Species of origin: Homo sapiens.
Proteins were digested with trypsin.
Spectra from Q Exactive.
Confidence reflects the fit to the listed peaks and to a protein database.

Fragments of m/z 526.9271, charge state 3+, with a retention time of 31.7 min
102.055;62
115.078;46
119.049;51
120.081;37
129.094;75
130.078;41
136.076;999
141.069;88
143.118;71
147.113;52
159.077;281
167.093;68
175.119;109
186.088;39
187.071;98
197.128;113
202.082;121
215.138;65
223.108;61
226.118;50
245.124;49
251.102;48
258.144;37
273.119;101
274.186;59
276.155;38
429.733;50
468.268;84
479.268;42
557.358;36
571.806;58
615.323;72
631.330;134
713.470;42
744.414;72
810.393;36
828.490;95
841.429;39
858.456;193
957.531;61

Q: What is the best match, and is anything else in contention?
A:
1. DAYSGGAVNLYH[Carbamidomethyl]VR: 90%

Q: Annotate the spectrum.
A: 136.076: imm(Y); 159.077: a2; 858.456: y6; 631.330: y4; 202.082: int SGG; 175.119: y1; 273.119: int SGGA; 187.071: b2; 468.268: y3; 615.323: y11^2; 744.414: y5; 957.531: y7; 223.108: int YS-CO; 274.186: y2; 571.806: y10^2; 429.733: y6^2; 251.102: int YS; 479.268: y7^2; 841.429: y6-NH3; 186.088: int GGA

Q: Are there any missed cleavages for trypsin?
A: Count: 0.